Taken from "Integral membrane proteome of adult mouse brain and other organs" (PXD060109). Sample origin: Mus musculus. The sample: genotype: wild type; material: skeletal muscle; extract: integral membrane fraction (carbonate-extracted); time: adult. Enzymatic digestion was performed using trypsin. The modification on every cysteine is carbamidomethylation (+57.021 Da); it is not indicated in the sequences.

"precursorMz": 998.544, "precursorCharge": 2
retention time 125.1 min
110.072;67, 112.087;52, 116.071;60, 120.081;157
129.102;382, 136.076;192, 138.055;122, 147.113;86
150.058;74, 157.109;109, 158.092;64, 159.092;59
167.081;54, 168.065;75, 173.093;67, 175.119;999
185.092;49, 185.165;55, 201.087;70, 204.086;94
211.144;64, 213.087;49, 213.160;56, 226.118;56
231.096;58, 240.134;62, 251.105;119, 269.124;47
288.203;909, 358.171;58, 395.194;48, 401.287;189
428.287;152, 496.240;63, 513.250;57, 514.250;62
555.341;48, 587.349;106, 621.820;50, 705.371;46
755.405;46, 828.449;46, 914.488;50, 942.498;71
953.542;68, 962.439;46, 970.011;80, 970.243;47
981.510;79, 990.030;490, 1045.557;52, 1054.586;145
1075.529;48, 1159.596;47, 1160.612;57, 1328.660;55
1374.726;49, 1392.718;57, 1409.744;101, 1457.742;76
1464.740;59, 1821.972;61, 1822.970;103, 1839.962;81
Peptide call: RWLVLCNPGLAEVIAER
Conf.: probable, 90%
PTMs: only the fixed ones | Bonds covered: 7 of 16 | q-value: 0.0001
Interpreted peaks: immonium R-NH3 at 112.087, y1-H2O at 157.109, y1-NH3 at 158.092, immonium W at 159.092, y1 at 175.119, internal NPG at 269.124, y3-NH3 at 358.171, b4 at 555.341, y5 at 587.349, b12^2 at 705.371, b6 at 828.449, b7 at 942.498, precursor-NH3^2 at 990.030, y10 at 1054.586, y12 at 1328.660, b12-NH3 at 1392.718, b12 at 1409.744, b16 at 1821.972, y16-NH3 at 1822.970, y16 at 1839.962